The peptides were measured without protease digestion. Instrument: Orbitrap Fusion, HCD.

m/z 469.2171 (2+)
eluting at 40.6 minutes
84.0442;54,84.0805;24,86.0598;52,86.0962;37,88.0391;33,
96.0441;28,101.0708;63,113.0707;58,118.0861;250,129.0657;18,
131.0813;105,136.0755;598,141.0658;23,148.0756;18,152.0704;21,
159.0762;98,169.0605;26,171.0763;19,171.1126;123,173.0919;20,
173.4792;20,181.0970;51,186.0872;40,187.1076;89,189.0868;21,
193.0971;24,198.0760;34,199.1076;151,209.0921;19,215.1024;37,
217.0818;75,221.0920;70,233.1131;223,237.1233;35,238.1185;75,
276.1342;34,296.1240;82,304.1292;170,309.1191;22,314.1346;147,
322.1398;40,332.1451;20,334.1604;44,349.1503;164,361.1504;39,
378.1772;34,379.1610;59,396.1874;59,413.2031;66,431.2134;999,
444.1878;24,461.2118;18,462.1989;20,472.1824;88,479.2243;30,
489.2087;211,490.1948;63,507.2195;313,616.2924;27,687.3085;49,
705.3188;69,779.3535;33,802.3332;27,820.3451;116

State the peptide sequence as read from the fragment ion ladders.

The precursor at m/z 469.2171, charge 2+, has a neutral mass of 936.420 Da.

We read the y series from the C-terminus, starting from water plus a proton (19.018):
y1 118.0861: +99.0683 = V
y2 233.1131: +115.0270 = D
y3 334.1604: +101.0473 = T
y4 431.2134: +97.0530 = P
y6 616.2924: +185.0790 = tentatively A + N, or G + Q, order unknown
y7 779.3535: +163.0611 = Y
Mass difference, last y ion to MH+: 158.07 = tentatively A + S, or G + T, order unknown

b series, reading in from the N-terminus, initial value a proton (1.007):
b2 159.0762: +158.0689 = tentatively A + S, or G + T, order unknown
b3 322.1398: +163.0636 = Y
b4 379.1610: +57.0212 = G
b5 507.2195: +128.0585 = Q
b7 705.3188: +198.0993 = tentatively P + T, order unknown
b8 820.3451: +115.0263 = D
Going from the last b ion to the whole peptide (MH+ minus water): 99.07 = V

So far the sequence reads [gap 158.0689]YGQPTDV, with masses in place of the unread parts.

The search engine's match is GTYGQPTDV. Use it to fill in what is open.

GT accounts for the 158.0689 gap (calc. 158.069).
Whole peptide: calculated 936.419 Da, measured 936.420.

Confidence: firm, 99%
Peak labels: 118.0861 y1 | 233.1131 y2 | 334.1604 y3 | 431.2134 y4 | 616.2924 y6 | 779.3535 y7 | 159.0762 b2 | 322.1398 b3 | 379.1610 b4 | 507.2195 b5 | 705.3188 b7 | 820.3451 b8 | 215.1024 y2-H2O | 413.2031 y4-H2O | 141.0658 b2-H2O | 304.1292 b3-H2O | 361.1504 b4-H2O | 489.2087 b5-H2O | 490.1948 b5-NH3 | 687.3085 b7-H2O | 802.3332 b8-H2O | 131.0813 a2 | 479.2243 a5 | 171.1126 int PT-CO | 181.0970 int PT-H2O | 186.0872 int GQ | 189.0868 int TD-CO | 193.0971 int YG-CO | 199.1076 int PT | 217.0818 int TD | 221.0920 int YG | 296.1240 int PTD-H2O | 314.1346 int PTD | 349.1503 int YGQ | 84.0442 imm(Q-NH3) | 88.0391 imm(D) | 101.0708 imm(Q) | 136.0755 imm(Y)